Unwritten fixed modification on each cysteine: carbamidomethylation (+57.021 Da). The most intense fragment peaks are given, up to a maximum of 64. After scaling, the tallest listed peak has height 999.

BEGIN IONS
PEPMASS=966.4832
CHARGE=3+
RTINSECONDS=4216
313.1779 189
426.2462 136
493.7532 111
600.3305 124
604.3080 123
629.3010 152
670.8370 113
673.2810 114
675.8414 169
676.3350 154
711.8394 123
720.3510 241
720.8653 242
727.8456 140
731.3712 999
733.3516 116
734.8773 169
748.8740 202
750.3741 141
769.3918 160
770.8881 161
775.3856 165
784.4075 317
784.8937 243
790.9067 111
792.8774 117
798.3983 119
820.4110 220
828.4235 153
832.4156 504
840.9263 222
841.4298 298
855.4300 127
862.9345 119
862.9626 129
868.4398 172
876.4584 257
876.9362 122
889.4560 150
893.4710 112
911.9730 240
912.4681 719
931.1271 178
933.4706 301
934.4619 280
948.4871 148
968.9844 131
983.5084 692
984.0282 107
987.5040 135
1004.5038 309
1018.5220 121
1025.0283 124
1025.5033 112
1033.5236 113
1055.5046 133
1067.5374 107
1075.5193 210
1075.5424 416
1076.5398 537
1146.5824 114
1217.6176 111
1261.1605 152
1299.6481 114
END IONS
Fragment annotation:
- y(6), 731.3712
- y(10) iso1, 1076.5398
- y(7), 832.4156
- y(10), 1075.5424
- b(16)++, 784.4075
- y(9), 1004.5038
- y(8), 933.4706
- b(17)++ iso1, 841.4298
- b(18)++, 876.4584
- y(15)-H2O++, 720.8653
- b(19)++, 911.9730
- b(17)++, 840.9263
- b(15)++, 748.8740
- b(13)-H2O++, 675.8414
- b(16)-H2O++, 775.3856
- b(13)-NH3++, 676.3350
- b(22)-NH3++, 1025.0283
- b(6)-H2O, 673.2810
- y(11), 1146.5824
- b(22)++, 1033.5236
- y(9)-H2O++, 493.7532
- y(12), 1217.6176
Sequence: TYNPQSHIISGGLAGALAAAATTPLDVCK
Posterior probability: 90%
Precursor mass error: -16.4 ppm | Share of listed intensity explained: 45% | Backbone bonds with an ion: 9 of 28 | Observed mass: 2896.428 Da | Residues whose order the peaks leave open: T1-G15, P24-K29

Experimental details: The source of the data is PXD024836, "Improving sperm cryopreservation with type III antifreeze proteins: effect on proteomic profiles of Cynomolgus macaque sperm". The sample: organism: Macaca fascicularis; material: sperm. The digestion used trypsin. Measurements were performed with timsTOF Pro as the instrument.